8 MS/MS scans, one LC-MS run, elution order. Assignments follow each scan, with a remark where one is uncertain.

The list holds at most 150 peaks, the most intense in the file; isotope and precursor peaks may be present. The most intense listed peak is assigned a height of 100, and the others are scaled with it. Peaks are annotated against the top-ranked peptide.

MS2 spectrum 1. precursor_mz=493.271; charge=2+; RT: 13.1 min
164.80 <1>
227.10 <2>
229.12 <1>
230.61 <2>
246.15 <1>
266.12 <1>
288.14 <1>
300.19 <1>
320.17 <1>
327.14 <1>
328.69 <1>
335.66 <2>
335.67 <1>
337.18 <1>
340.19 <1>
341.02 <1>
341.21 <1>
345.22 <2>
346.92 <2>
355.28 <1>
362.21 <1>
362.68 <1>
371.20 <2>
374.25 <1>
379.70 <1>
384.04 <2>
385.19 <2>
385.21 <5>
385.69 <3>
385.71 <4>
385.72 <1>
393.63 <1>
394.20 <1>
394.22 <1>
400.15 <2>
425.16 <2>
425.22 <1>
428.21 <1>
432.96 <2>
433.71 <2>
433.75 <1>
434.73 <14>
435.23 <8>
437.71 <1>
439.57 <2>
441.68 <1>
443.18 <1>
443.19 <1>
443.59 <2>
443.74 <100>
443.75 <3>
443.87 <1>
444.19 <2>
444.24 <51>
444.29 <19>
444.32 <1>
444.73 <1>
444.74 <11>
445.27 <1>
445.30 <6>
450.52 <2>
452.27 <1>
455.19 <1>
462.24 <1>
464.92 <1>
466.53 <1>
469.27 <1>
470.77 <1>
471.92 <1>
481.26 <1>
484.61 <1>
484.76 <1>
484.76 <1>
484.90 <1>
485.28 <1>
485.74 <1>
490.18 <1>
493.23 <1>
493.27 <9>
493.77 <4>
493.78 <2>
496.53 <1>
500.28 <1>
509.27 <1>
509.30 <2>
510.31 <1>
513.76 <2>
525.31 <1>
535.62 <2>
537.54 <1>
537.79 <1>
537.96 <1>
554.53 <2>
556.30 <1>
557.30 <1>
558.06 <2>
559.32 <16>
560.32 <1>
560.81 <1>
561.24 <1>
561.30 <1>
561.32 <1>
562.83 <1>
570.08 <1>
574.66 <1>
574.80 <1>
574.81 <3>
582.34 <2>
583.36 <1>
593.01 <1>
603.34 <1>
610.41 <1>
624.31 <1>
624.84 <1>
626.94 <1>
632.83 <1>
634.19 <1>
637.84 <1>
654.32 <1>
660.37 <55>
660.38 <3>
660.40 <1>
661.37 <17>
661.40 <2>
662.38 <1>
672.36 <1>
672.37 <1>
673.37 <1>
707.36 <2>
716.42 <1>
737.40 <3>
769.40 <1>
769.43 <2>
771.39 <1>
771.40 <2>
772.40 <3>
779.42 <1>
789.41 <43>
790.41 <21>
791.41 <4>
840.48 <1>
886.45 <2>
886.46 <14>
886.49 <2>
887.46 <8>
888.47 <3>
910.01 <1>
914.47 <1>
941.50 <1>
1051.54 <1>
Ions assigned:
- y8 2+, 443.74
- y6, 660.37
- y7, 789.41
- y7 13C, 790.41
- y4, 444.29
- y6 13C, 661.37
- y5, 559.32
- b8 2+, 434.73
- y8, 886.46
- prec 2+, 493.27
- y8 13C, 887.46
- b8 2+ 13C, 435.23
- prec 2+ 13C, 493.77
- y7 13C2, 791.41
- y8 13C2, 888.47
- y7-H2O, 771.40
- b7 2+, 385.19
- int PETD, 443.18
- prec-NH3 2+, 484.76
- y6 13C2, 662.38
What it could be:
  VPETDARVV (confidence 0.98)

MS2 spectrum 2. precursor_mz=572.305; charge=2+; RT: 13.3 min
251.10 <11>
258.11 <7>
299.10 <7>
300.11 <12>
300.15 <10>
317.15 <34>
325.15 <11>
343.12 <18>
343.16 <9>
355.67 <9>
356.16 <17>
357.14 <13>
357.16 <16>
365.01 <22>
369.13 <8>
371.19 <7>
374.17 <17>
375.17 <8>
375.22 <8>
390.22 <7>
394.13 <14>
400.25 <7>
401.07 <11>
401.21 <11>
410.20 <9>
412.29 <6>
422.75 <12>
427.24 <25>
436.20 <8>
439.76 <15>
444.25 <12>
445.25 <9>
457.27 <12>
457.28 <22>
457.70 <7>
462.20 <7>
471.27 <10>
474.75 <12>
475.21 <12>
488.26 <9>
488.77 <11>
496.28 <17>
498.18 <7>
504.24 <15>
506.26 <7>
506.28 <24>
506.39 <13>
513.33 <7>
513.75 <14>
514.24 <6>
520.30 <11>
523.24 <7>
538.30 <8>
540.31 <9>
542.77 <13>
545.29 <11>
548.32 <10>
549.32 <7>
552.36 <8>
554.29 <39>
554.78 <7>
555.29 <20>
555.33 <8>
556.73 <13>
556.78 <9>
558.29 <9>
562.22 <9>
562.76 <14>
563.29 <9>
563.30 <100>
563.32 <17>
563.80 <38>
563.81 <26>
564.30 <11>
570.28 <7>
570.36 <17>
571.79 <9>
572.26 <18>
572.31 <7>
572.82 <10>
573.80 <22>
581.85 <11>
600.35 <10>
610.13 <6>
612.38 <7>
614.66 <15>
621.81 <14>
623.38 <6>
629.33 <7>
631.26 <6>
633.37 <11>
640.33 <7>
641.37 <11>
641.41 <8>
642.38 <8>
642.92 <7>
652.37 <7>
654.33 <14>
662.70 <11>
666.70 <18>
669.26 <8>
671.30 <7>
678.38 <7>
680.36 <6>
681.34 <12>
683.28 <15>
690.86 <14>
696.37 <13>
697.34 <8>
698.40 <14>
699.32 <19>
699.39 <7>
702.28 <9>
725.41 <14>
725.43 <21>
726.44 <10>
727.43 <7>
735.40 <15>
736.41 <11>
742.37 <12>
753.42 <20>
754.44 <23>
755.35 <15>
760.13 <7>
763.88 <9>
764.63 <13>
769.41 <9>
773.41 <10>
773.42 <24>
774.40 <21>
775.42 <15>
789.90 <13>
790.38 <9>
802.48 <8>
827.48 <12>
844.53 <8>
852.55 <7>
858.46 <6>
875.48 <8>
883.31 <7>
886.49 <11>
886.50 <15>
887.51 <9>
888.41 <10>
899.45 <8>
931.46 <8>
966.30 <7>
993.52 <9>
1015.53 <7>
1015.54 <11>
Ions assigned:
- prec-H2O 2+, 563.30
- prec-H2O 2+ 13C, 563.80
- y3, 317.15
- y8, 773.42
- b10 2+, 506.28
- b7-NH3, 753.42
- y4-H2O, 356.16
- y4, 374.17
- y9, 886.50
- y4-NH3, 357.14
- y5, 475.21
- b8, 827.48
- prec-H2O 2+ 13C2, 564.30
- y10, 1015.54
- b10-H2O, 993.52
- int TGPS, 343.16
- b4-H2O, 410.20
- y9 13C, 887.51
- b5-H2O, 538.30
- y4 13C, 375.17
- b6-NH3, 652.37
- b2, 258.11
- b3, 371.19
- y6-H2O, 570.28
What it could be:
  QELGKLTGPSN (confidence 0.90)

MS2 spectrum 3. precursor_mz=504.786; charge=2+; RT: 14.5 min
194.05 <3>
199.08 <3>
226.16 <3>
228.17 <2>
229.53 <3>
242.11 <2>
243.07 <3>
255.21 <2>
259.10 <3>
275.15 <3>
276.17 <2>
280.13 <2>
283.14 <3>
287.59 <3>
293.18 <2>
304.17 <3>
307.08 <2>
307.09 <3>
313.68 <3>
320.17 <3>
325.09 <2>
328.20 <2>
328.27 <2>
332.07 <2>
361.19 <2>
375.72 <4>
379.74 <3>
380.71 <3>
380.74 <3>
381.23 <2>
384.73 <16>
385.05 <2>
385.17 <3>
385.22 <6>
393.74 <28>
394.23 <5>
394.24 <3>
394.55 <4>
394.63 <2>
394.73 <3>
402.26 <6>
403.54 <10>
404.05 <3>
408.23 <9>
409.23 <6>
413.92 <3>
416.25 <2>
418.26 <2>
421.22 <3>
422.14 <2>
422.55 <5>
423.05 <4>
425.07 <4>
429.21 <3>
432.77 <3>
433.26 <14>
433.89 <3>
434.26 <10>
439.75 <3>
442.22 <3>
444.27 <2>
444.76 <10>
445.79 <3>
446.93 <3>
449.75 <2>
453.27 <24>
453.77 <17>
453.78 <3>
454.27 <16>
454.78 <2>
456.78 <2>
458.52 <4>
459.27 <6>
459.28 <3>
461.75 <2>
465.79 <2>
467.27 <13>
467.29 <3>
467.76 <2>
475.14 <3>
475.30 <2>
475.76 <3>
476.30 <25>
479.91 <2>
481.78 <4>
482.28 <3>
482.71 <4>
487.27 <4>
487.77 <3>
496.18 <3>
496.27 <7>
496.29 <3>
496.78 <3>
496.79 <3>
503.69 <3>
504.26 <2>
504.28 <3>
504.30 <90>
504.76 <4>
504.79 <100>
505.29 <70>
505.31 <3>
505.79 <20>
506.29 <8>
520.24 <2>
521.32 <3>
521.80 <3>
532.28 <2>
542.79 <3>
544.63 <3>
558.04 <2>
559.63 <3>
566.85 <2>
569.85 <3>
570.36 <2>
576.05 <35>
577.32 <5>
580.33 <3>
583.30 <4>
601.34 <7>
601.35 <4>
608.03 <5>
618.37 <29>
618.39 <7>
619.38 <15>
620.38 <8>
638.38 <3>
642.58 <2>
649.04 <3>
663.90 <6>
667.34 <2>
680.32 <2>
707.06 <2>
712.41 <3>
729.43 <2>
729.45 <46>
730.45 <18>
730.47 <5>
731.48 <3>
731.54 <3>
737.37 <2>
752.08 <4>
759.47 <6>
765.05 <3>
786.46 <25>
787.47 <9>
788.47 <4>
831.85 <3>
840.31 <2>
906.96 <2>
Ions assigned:
- prec 2+, 504.79
- prec 2+ 13C, 505.29
- b6, 729.45
- b7 2+, 393.74
- b7, 786.46
- prec 2+ 13C2, 505.79
- b6 13C, 730.45
- b7-H2O 2+, 384.73
- b3, 433.26
- b8 2+, 467.27
- y4, 408.23
- b7 13C, 787.47
- prec 2+ 13C3, 506.29
- b5, 601.34
- prec-NH3 2+, 496.27
- b7-NH3 2+, 385.22
- b7 13C2, 788.47
- b4-NH3, 487.27
- b6-NH3, 712.41
- prec-NH3 2+ 13C, 496.78
- b2, 320.17
- b7 2+ 13C, 394.24
- y3, 280.13
What it could be:
  RYLAPKGFG (confidence 0.85)

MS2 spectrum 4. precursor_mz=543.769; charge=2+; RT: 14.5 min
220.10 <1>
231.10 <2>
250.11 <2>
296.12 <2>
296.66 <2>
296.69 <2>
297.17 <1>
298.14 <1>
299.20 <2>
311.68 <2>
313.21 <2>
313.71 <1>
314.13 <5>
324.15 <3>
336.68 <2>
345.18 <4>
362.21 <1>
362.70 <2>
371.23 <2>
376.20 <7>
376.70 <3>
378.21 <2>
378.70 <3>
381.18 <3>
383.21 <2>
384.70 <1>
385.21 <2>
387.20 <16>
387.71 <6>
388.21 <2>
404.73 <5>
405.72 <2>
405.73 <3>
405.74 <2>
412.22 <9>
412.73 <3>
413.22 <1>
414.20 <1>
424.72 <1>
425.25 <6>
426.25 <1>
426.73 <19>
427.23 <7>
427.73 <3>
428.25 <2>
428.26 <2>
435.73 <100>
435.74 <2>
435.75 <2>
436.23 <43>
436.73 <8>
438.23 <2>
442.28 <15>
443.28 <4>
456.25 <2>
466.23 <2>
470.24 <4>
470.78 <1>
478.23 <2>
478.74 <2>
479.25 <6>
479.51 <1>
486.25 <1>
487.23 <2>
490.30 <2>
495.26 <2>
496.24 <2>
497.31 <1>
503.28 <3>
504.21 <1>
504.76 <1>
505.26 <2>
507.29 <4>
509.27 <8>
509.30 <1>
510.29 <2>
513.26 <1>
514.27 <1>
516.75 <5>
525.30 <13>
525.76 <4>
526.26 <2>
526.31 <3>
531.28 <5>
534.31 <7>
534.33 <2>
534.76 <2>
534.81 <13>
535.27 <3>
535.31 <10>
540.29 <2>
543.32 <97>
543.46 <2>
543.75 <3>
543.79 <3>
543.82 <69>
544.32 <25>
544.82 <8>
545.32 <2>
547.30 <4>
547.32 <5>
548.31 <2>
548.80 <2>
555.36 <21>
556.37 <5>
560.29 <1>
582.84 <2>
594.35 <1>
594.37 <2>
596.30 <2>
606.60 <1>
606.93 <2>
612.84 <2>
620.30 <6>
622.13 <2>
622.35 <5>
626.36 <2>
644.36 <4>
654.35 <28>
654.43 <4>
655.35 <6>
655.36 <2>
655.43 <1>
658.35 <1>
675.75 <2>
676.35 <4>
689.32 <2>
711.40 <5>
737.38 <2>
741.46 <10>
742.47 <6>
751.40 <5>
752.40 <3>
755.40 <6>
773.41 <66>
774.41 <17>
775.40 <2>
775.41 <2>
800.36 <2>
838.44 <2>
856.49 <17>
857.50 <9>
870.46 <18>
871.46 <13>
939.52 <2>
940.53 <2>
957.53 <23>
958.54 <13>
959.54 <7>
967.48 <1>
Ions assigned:
- y8 2+, 435.73
- y7, 773.41
- y8 2+ 13C, 436.23
- int PEGKLE, 654.35
- y8-H2O 2+, 426.73
- y8, 870.46
- y7 13C, 774.41
- y7 2+, 387.20
- y8 13C, 871.46
- int PEGKL, 525.30
- int PEGK, 412.22
- y8 2+ 13C2, 436.73
- int PPEGK, 509.27
- y8-H2O 2+ 13C, 427.23
- y7-H2O, 755.40
- y7 2+ 13C, 387.71
- int PEGKLE 13C, 655.35
- y9 2+, 479.25
- int PPEGKL, 622.35
- b3, 314.13
- y5, 547.30
- y6, 676.35
- y9-H2O 2+, 470.24
- int PPE, 324.15
- y7-NH3 2+, 378.70
- prec-H2O 2+ 13C, 535.27
- int PEGKL 13C, 526.31
- y8-H2O 2+ 13C2, 427.73
- int EGKL, 428.25
- prec-H2O 2+, 534.76
- y2-H2O, 231.10
- b3-H2O, 296.12
- y5 13C, 548.31
- y7 2+ 13C2, 388.21
- b8, 838.44
- int KLE, 371.23
- int GKL, 299.20
- y4, 490.30
- y7 13C2, 775.41
- b9, 967.48
- y6-H2O, 658.35
- int PEGK 13C, 413.22
What it could be:
  [Acetyl]-SSPPEGKLET (confidence 0.98)

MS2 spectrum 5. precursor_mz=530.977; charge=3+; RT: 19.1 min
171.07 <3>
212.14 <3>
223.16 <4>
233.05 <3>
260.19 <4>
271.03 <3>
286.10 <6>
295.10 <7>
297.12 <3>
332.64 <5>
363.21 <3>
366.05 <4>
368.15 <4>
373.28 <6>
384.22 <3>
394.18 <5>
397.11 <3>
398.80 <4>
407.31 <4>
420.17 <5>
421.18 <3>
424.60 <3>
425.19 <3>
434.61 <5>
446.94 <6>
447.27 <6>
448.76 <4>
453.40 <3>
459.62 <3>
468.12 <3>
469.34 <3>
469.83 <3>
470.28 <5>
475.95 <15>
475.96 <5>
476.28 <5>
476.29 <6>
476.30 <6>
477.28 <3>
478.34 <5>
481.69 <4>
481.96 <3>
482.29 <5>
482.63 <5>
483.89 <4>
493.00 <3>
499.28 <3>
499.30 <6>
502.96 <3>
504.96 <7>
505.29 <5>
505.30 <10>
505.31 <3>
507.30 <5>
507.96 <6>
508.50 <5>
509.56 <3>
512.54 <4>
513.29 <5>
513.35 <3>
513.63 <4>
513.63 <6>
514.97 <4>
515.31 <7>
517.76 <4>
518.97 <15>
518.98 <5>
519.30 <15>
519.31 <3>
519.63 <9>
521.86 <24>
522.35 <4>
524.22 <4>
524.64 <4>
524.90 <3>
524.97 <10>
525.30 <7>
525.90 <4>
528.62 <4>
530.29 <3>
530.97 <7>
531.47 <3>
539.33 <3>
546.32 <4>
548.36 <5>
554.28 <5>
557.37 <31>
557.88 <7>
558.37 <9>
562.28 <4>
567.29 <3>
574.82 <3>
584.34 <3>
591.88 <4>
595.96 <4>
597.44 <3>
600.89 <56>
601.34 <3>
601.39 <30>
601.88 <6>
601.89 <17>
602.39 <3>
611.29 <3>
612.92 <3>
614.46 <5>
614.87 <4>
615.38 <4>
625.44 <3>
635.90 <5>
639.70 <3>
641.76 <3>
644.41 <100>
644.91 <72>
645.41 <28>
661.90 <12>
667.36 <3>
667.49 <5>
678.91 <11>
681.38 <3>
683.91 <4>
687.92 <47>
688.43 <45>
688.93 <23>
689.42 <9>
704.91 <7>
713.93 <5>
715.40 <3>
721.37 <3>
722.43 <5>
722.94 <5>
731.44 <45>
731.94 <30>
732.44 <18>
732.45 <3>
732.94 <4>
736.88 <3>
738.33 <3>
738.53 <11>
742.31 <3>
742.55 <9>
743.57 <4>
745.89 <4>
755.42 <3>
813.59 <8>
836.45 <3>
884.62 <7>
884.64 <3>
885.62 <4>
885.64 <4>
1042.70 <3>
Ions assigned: -
What it could be: not identified

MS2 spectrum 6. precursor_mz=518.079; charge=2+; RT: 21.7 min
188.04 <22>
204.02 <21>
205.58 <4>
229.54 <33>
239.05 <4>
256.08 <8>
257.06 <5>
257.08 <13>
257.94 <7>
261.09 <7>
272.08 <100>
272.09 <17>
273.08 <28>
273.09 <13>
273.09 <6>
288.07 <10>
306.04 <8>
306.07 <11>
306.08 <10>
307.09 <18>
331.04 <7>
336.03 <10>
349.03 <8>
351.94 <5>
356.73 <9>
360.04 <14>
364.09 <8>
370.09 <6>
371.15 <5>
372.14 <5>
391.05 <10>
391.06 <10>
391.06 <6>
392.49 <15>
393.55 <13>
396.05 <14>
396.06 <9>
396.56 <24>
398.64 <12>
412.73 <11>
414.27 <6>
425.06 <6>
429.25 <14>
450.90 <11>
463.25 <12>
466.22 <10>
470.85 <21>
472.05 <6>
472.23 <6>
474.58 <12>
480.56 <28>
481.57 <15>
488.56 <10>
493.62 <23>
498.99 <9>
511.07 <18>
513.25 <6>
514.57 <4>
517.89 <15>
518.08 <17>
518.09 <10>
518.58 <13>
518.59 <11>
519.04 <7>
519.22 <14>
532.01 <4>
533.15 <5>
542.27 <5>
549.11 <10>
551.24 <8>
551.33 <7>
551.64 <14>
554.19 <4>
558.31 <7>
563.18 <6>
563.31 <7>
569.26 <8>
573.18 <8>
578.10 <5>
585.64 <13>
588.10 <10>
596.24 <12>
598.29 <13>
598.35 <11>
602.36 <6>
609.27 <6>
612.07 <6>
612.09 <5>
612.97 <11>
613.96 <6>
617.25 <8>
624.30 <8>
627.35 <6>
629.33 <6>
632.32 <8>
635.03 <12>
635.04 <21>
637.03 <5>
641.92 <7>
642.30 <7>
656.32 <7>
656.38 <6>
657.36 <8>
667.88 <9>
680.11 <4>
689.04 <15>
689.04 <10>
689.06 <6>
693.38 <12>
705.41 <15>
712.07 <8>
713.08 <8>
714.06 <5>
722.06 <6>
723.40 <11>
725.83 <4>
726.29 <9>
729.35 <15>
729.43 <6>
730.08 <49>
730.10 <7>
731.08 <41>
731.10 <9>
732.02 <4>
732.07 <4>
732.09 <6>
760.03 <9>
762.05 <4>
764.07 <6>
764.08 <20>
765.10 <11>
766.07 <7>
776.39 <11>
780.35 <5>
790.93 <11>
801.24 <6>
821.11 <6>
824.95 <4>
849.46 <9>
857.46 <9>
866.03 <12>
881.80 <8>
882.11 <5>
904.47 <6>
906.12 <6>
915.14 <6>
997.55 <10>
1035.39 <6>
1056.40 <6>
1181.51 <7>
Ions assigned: -
What it could be: no confident match

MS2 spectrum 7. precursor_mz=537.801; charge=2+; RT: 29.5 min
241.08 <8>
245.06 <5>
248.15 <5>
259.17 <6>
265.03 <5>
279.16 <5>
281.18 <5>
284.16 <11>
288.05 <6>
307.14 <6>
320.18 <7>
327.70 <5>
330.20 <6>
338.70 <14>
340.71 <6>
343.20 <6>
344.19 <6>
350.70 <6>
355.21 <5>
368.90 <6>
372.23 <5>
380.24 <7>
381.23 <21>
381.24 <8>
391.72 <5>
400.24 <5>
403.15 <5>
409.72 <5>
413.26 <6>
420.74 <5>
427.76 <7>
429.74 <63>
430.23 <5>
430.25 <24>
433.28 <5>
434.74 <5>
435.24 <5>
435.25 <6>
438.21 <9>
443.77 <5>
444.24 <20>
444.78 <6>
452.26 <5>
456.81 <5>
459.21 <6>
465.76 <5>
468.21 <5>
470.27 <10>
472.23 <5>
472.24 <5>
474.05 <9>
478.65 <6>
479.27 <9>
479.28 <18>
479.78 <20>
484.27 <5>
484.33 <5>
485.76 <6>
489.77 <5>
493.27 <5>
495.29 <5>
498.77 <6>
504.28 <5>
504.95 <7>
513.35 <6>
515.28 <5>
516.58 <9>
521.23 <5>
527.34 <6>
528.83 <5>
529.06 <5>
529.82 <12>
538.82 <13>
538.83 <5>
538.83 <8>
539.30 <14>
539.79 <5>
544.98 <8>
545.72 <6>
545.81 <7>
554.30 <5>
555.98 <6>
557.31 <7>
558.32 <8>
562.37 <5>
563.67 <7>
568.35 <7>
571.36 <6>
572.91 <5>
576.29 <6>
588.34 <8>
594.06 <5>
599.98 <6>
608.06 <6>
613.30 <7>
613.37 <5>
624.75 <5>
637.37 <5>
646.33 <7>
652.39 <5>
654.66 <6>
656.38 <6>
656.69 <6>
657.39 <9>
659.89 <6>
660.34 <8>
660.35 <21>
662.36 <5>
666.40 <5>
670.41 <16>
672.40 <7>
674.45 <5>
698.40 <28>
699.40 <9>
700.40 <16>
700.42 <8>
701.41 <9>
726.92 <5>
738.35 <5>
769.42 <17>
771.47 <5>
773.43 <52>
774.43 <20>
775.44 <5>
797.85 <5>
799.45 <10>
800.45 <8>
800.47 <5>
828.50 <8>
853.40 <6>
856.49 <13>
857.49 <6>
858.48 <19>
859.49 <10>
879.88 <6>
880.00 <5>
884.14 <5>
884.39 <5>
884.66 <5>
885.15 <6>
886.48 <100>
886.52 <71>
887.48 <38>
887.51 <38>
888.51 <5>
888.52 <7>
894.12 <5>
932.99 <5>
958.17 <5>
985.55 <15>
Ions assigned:
- b7, 886.48
- y7, 886.52
- y6, 773.43
- b7 13C, 887.48
- y7 13C, 887.51
- y5, 660.35
- y6 13C, 774.43
- a7, 858.48
- b6, 700.40
- b8, 985.55
- b3-H2O, 284.16
- a7 13C, 859.49
- y7 13C2, 888.52
- y7-NH3 2+, 435.25
- b6 2+, 350.70
- b5, 571.36
- b7-H2O 2+, 434.74
- y6 13C2, 775.44
- b8 2+, 493.27
- b8-H2O 2+, 484.27
- b7-H2O 2+ 13C, 435.24
What it could be:
  STLIREWVA (confidence 0.99)

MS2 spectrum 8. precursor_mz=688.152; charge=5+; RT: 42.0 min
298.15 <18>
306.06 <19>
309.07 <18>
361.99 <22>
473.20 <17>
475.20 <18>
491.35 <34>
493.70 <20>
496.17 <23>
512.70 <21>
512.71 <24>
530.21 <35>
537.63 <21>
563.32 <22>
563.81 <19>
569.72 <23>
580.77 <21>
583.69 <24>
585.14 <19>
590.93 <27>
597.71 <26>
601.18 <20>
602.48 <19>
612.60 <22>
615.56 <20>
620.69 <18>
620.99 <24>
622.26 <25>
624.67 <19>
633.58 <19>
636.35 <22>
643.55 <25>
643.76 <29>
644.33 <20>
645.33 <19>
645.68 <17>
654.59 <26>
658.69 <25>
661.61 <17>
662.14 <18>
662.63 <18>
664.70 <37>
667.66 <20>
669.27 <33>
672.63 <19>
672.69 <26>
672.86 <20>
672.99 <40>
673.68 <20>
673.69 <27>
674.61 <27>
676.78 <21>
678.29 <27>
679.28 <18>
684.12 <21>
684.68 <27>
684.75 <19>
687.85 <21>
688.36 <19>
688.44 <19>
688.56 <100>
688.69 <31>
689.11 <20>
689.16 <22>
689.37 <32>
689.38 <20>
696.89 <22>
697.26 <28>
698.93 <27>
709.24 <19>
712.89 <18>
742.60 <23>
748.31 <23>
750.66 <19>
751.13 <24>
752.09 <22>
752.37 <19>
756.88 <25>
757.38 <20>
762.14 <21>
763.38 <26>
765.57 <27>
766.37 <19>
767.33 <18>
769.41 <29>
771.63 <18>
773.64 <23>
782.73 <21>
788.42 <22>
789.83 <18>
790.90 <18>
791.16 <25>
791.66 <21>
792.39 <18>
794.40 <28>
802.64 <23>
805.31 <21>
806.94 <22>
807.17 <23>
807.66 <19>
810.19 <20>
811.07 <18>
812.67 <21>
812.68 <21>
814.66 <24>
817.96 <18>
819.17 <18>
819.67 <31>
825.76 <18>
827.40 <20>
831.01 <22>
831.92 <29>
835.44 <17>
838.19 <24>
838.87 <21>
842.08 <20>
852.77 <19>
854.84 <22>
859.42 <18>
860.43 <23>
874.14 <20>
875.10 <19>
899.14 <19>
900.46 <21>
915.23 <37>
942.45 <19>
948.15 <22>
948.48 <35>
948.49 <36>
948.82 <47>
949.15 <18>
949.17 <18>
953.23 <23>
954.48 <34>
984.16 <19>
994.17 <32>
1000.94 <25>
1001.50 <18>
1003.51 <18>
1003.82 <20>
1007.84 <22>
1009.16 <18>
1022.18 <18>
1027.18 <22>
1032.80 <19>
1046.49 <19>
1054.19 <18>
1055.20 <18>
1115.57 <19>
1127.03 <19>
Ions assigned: -
What it could be: none found

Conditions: Sample origin: Mus musculus. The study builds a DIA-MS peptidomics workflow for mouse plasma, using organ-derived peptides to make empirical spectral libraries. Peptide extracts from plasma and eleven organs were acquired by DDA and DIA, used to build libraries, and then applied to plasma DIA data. There was no protease digestion in this experiment. The instrument in this experiment was timsTOF HT.